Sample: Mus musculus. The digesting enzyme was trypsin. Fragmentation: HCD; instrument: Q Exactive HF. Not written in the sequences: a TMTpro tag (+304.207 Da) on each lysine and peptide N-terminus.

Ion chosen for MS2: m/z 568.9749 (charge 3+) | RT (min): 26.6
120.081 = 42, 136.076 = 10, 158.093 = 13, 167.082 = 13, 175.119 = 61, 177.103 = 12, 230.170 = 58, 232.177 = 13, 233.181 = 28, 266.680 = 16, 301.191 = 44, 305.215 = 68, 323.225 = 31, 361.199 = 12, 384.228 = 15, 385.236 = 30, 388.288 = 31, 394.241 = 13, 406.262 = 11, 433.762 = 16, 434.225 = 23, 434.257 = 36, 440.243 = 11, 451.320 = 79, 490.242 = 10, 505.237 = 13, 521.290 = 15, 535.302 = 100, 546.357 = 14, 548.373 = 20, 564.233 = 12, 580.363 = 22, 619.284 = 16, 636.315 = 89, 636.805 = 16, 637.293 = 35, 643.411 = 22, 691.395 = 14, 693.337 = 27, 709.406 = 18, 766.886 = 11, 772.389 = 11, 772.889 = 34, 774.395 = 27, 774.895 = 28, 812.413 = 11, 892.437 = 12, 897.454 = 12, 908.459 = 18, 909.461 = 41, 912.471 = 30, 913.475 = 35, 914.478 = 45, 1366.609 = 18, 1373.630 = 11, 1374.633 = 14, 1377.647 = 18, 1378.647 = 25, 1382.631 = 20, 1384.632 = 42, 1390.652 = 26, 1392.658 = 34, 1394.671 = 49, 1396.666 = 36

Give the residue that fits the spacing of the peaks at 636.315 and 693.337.
The difference is 57.022, which corresponds to glycine (G), residue mass 57.021.

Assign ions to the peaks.
451.320: y1, 580.363: y2, 709.406: y3, 535.302: y6++, 434.257: b1, 521.290: b2, 636.315: b3, 693.337: b4, 691.395: y3-H2O, 490.242: b6-NH3++, 619.284: b8-NH3++, 406.262: a1, 361.199: internal-GFR, 120.081: imm F, 305.215: cleaved tag

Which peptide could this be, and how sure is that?
ESDGFREEK - confident, 99%